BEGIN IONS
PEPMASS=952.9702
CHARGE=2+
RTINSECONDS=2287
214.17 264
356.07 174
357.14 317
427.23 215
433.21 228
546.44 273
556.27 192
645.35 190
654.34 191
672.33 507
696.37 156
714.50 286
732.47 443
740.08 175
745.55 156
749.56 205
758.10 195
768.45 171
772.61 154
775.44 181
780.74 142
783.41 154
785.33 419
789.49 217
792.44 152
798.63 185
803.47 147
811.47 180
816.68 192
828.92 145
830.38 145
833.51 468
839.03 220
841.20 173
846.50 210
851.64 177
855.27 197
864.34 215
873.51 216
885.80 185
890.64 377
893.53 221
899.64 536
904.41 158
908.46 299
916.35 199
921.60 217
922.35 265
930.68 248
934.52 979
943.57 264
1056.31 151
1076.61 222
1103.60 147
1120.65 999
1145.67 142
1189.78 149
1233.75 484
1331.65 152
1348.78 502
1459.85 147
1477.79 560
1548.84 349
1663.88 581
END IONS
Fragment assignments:
214.17 a2
357.14 b3
433.21 y4
546.44 y5
645.35 y6
654.34 b6-H2O
672.33 b6
714.50 y7-H2O
732.47 y7
768.45 b7-NH3
785.33 b7
833.51 y8
934.52 y9
1103.60 y10-NH3
1120.65 y10
1233.75 y11
1331.65 y12-NH3 or a12
1348.78 y12
1459.85 y13-H2O
1477.79 y13
1548.84 y14
1663.88 y15
Candidate peptides:
1. (+57.02)-AIDAEDLWTTSVLSGNR (confidence 40%)
2. AID(+57.02)AEDLWTTSVLSGNR (confidence 25%)
The doubt is over which residue is modified.
Observed mass: 1903.926 Da

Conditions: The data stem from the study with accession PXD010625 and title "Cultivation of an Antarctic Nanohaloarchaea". Sample details: run type: fraction series; organism: Candidatus Nanohaloarchaeum antarcticus with Halorubrum lacusprofundi (enrichment co-culture); material: cells (whole cell protein extract); extract: SDS-PAGE gel slice, in-gel trypsin digest; fraction: gel slice 95-175 kDa. Digestion protease: trypsin. Source instrument: Orbitrap Fusion Lumos. Fragment m/z values are accurate only to about 0.5.